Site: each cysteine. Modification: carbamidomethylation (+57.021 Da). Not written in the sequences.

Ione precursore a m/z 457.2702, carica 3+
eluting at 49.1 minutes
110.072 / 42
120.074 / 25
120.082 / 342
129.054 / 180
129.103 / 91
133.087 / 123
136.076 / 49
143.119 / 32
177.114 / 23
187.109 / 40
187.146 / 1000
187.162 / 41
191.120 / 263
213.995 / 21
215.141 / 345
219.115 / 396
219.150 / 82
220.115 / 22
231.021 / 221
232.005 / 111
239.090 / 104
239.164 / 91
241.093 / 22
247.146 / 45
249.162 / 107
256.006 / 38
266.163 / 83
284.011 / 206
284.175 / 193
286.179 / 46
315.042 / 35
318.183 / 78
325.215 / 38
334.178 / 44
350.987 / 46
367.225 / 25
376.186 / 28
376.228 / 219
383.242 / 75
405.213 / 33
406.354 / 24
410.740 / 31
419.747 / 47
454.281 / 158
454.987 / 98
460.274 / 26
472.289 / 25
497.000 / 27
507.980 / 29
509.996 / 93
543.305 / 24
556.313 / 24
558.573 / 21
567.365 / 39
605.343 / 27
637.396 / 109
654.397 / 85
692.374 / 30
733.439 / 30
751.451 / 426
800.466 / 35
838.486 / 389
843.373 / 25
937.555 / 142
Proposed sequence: TLAFVSPSLAVHK
Chance of being right: 0.99
Calculated monoisotopic mass: 1368.7765 Da
Backbone bonds with an ion: 10 of 12
Protein's organism: Homo sapiens
Observed mass: 1368.789 Da
Assigned peaks: [(110.072, "imm. H"), (120.082, "imm. F"), (129.103, "y_1-H2O"), (187.109, "int. VS"), (187.146, "a_2"), (191.120, "int. AF-CO"), (215.141, "b_2"), (219.115, "int. AF"), (219.150, "int. FV-CO"), (247.146, "int. FV"), (266.163, "y_2-H2O"), (284.175, "y_2"), (286.179, "b_3"), (318.183, "int. AFV"), (334.178, "int. FVS"), (367.225, "y_7-H2O(2+)"), (376.228, "y_7(2+)"), (383.242, "y_3"), (410.740, "y_8-H2O(2+)"), (419.747, "y_8(2+)"), (454.281, "y_4"), (460.274, "y_9-H2O(2+)"), (567.365, "y_5"), (605.343, "int. PSLAVH"), (654.397, "y_6"), (733.439, "y_7-H2O"), (751.451, "y_7"), (838.486, "y_8"), (937.555, "y_9")]

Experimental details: The biological source of the sample is Homo sapiens. For these spectra the fragmentation method was HCD.